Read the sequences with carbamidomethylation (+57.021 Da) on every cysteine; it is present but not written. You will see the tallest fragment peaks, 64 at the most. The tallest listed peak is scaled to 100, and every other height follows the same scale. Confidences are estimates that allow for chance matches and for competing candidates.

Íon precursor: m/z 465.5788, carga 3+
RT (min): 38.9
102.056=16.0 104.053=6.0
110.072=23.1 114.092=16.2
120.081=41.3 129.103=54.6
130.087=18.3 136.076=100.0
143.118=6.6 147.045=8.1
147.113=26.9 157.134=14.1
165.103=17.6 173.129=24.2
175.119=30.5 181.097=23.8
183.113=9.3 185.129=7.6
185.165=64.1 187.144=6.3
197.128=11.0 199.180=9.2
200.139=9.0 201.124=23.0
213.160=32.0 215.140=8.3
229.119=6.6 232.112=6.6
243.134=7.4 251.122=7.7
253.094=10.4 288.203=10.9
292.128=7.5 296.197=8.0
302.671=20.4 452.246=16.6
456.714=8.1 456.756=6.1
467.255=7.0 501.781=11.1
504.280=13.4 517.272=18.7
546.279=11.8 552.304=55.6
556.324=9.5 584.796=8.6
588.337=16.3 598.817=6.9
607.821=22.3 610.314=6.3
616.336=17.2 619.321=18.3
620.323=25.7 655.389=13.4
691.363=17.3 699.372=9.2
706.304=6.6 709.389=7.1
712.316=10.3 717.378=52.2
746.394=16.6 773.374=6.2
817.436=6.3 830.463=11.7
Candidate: YQTVIADICRR [very strong, 99%]
PTMs: only the fixed ones
Theoretical neutral mass: 1393.7136 Da
Mass error: +0.7 ppm
Bond coverage: 6 of 10
Taxon: Homo sapiens
Order taken from the database: I5-D7, I8-R10
Peaks accounted for: 136.076: immonium Y, 175.119: y1, 292.128: b2, 302.671: y4^2+, 452.246: y7^2+, 501.781: y8^2+, 552.304: y9^2+, 607.821: y10-NH3^2+, 616.336: y10^2+, 773.374: b7-H2O

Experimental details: Species in the dataset: Homo sapiens and Mus musculus. Sample conditions: strain: hiPSC-derived induced neurons; material: induced neurons; time: 3 weeks; extract: postsynaptic density fraction. Proteins were subjected to digestion with trypsin. Note that the data were acquired on Q Exactive with HCD fragmentation.